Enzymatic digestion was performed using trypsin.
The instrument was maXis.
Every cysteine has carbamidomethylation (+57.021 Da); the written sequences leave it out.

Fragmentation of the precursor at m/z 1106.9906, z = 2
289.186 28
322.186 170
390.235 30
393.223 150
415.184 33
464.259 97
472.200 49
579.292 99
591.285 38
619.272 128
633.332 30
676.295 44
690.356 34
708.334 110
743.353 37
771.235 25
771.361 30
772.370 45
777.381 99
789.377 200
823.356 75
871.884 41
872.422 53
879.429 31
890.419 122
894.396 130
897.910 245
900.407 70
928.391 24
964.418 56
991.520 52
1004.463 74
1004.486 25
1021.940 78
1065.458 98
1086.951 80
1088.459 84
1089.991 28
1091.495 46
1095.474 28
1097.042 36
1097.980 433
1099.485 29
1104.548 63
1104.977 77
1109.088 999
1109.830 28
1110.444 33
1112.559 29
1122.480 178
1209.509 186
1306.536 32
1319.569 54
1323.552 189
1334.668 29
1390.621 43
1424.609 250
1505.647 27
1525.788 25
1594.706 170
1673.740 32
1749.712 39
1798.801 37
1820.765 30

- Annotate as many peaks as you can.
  {"322.19": "y2 +FR", "393.22": "y3 +A", "464.26": "y4 +A", "579.29": "y5 +D", "708.33": "y6 +E", "823.36": "y7 +D", "894.40": "y8 +A", "1065.46": "y10 +GN", "1122.48": "y11 +G", "1209.51": "y12 +S", "1323.55": "y13 +N", "1424.61": "y14 +T", "1594.71": "y16 +GL", "1798.80": "y18 +GF", "964.42": "y19^2+ +E", "1021.94": "y20^2+ +D", "415.18": "b4", "472.20": "b5 +G", "619.27": "b6 +F", "676.30": "b7 +G", "789.38": "b8 +L", "890.42": "b9 +T", "1004.46": "b10 +N", "1091.50": "b11 +S", "1319.57": "b14 +GGN", "1390.62": "b15 +A", "1505.65": "b16 +D", "1749.71": "b18 +ED", "1820.77": "b19 +A", "1306.54": "y13-17", "771.36": "b8-18", "872.42": "b9-18", "1097.98": "prec-18^2+"}

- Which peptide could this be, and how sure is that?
  1. AVDEGFGLTNSGGNADEDAAFR (secure, 99%)

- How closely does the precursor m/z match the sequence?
  The calculated m/z is 1106.9907, so the error is -0.1 ppm.